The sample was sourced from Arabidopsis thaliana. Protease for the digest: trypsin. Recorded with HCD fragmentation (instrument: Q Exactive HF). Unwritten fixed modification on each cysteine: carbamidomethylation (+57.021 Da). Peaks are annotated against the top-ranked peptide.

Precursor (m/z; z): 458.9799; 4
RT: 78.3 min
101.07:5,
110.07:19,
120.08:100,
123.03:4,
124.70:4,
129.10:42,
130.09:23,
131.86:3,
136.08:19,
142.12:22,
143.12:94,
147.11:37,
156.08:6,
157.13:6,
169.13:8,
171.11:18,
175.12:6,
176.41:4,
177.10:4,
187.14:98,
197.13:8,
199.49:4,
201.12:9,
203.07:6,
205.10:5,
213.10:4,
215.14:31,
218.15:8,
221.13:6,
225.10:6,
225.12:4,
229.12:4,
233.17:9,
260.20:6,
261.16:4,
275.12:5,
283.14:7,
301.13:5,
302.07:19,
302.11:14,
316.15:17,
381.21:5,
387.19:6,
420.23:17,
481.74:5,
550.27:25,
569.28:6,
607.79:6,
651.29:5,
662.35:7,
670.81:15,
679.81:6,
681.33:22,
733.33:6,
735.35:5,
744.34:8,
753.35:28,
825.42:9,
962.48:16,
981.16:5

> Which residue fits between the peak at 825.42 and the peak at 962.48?
With a residue mass of 137.06, histidine (H) matches the gap of 137.06.

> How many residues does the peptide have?
Length: 15 residues.

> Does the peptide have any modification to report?
Yes, list deamidation on N7.

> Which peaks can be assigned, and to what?
y1: 147.11
y2: 260.20
y3: 420.23
y5: 662.35
y6: 825.42
y7: 962.48
y7²⁺: 481.74
y8²⁺: 550.27
y9²⁺: 607.79
y10²⁺: 651.29
y11²⁺: 679.81
y12²⁺: 753.35
b2: 215.14
y1-H2O: 129.10
y1-NH3: 130.09
y11-H2O²⁺: 670.81
y12-H2O²⁺: 744.34
b2-H2O: 197.13
a2: 187.14
int FG-CO: 177.10
int SN(deam): 203.07
int FG: 205.10
int IF-CO: 233.17
int IF: 261.16
int HH: 275.12
int HY: 301.13
Imm-H: 110.07
Imm-F: 120.08
Imm-Y: 136.08

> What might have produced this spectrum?
LTIFGSN(deam)HHYLECIK (98%)

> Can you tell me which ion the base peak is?
Peak m/z 120.08 -> Imm-F: the immonium ion of phenylalanine.